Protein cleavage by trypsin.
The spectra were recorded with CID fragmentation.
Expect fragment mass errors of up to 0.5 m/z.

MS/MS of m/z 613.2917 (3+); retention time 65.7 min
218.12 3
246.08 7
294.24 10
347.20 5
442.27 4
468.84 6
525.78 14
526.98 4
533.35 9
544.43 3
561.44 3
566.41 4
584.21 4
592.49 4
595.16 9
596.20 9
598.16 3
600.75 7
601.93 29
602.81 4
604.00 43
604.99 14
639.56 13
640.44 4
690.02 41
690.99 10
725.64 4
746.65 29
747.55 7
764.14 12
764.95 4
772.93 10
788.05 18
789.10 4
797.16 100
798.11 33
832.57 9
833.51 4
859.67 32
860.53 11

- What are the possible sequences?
  C(pam)ATITPDEERVEEFK
Posterior probability: 0.90

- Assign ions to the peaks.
  y2 294.24
y7++ 468.84
y10++ 639.56
y11++ 690.02
y12++ 746.65
y13++ 797.16
y14++ 832.57
b2 246.08
b3 347.20
b5 561.44
b13++ 772.93
y13-H2O++ 788.05
b4-H2O 442.27
b13-H2O++ 764.14
a2 218.12
y8++ or a5 533.35